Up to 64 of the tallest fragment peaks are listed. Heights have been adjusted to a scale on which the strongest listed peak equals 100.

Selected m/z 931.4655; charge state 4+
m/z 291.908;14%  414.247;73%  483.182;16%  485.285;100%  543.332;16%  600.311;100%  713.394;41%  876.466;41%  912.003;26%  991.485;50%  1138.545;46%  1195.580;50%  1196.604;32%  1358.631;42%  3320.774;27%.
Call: LLSVESGYPAFGVGSEILALTMEYGFDYLDAPAAR [90%]
Molecular formula: C171H256N38O53S | Calculated monoisotopic mass: 3721.8226 Da | Share of listed intensity explained: 81% | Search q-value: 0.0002 | Measured neutral mass: 3721.833 Da | Residues the ladder does not order: L1-E23, P32-R35
Assigned peaks: y4 (414.247), y5 (485.285), y6 (600.311), y7 (713.394), y8 (876.466), y9 (991.485), y10 (1138.545), y11 (1195.580), y12 (1358.631)

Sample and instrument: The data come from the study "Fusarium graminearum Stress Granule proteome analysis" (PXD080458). The origin of the sample is Fusarium graminearum. Conditions of this sample: extract: stress granule-enriched fraction. The protease here was trypsin. The instrument in this experiment was Q Exactive.